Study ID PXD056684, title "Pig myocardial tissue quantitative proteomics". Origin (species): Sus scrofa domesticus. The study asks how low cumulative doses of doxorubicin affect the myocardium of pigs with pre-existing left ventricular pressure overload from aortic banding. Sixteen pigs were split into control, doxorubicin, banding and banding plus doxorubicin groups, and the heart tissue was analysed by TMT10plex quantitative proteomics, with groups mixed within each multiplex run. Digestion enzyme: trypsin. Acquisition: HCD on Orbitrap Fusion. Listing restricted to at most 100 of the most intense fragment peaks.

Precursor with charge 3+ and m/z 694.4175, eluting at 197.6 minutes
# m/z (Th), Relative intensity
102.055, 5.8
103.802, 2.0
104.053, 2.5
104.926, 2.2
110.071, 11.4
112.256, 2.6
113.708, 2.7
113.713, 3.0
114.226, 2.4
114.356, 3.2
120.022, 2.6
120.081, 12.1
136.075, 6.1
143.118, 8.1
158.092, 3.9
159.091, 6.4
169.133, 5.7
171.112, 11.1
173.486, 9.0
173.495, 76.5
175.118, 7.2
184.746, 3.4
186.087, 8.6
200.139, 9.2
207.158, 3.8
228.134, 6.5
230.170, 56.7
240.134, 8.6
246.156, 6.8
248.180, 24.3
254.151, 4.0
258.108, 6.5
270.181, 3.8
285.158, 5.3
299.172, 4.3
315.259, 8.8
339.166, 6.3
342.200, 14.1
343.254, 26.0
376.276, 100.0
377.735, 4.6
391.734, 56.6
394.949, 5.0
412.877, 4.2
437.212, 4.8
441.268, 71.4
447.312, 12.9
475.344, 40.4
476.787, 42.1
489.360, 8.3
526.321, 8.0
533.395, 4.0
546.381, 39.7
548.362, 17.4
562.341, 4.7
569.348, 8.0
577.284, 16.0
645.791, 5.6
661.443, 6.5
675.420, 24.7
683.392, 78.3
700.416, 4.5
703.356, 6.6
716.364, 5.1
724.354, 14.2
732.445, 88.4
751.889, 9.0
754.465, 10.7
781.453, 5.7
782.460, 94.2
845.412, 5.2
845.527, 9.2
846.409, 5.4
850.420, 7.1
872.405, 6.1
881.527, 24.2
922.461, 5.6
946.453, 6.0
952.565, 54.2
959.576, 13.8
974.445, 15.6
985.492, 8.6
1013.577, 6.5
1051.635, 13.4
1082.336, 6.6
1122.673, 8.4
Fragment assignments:
mz,ion
376.28,y1 +K(+229.16)
475.34,y2 +V
546.38,y3 +A
675.42,y4 +E
732.45,y5 +G
845.53,y6 +L
959.58,y7 +N
343.25,b1 +(+229.16)-L
569.35,b3 +PE
683.39,b4 +N
782.46,b5 +V
881.53,b6 +V
952.57,b7 +A
1051.64,b8 +V
1122.67,b9 +A
1013.58,y8-NH3
315.26,a1
754.47,a5
143.12,VA-CO internal
158.09,AN-CO internal
171.11,VA internal
186.09,AN internal
200.14,NL-CO internal
228.13,NL internal
258.11,GEA internal
270.18,VVA internal
285.16,VAN internal
299.17,ANL internal
102.06,imm. E
230.17,cleaved tag
Ranking:
#1 (+229.16)-LPENVVAVANLGEAVK(+229.16)	0.99
PTMs: a TMT 6/10/11-plex tag on the N-terminus and a TMT 6/10/11-plex tag on K16 | Elemental formula: C88[13C]8H163N21[15N]2O27 | Monoisotopic mass: 2080.2298 Da | Precursor error: +0.4 ppm | Intensity explained: 56% | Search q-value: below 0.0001 | Precursor neutral mass: 2080.231 Da | Residues whose order the peaks leave open: P2-E3